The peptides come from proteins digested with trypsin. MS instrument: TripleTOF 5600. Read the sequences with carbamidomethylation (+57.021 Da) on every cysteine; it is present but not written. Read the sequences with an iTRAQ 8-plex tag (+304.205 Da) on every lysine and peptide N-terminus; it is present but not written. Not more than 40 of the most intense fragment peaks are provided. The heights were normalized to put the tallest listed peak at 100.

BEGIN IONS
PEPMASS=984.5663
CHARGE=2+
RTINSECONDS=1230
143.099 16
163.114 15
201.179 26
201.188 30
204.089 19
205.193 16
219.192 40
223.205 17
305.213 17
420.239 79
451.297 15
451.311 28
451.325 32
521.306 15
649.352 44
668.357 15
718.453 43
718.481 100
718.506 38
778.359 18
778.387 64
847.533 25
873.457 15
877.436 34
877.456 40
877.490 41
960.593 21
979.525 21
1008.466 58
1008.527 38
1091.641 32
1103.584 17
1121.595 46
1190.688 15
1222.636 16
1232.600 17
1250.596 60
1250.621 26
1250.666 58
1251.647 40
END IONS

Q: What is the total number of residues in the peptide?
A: It contains 12 residues.

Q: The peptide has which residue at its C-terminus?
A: It is lysine (K).

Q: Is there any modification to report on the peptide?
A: No reportable modification.

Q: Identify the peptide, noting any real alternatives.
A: DTQEVMLEPGLK
Confidence: almost certain

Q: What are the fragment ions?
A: y1 +K 451.325 | y4 +PGL 718.481 | y5 +E 847.533 | y6 +L 960.593 | y7 +M 1091.641 | y8 +V 1190.688 | b1 +D 420.239 | b3 +TQ 649.352 | b4 +E 778.387 | b5 +V 877.456 | b7 +ML 1121.595 | b8 +E 1250.621 | b7-H2O 1103.584 | b8-H2O 1232.600 | a8 1222.636 | intact tag 305.213

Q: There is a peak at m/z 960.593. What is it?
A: mz=960.593; ion=y6; description=the last 6 residues (LEPGLK), charge 1+

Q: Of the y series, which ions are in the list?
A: y1, y4, y5, y6, y7 and y8.

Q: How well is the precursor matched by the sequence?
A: Calculated m/z: 984.5502; error: +16.3 ppm.